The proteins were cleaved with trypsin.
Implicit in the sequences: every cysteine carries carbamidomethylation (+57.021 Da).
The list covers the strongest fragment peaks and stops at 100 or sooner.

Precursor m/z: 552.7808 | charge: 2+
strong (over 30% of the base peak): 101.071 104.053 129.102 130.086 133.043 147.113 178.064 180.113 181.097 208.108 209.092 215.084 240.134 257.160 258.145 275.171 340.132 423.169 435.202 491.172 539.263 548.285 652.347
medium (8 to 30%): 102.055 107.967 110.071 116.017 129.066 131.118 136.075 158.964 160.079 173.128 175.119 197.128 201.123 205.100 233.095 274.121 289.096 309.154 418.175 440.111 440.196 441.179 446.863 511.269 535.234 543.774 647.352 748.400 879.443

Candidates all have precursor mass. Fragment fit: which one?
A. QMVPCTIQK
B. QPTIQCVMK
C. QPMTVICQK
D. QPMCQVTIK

(C)

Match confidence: very high, 99%
Peak identities: [(147.113, "y1"), (275.171, "y2"), (435.202, "y3"), (548.285, "y4"), (647.352, "y5"), (748.400, "y6"), (879.443, "y7"), (129.102, "y1-H2O"), (130.086, "y1-NH3"), (257.160, "y2-H2O"), (258.145, "y2-NH3"), (418.175, "y3-NH3"), (208.108, "b2-H2O"), (209.092, "b2-NH3"), (340.132, "b3-NH3"), (440.196, "b4-H2O"), (441.179, "b4-NH3"), (539.263, "b5-H2O"), (652.347, "b6-H2O"), (101.071, "a1"), (543.774, "precursor-H2O^2"), (173.128, "int(TV-CO)"), (201.123, "int(TV)"), (205.100, "int(MT-CO)"), (215.084, "int(MT-H2O)"), (233.095, "int(MT)"), (274.121, "int(IC)"), (289.096, "int(CQ)"), (104.053, "immonium M"), (133.043, "immonium C(cam)")]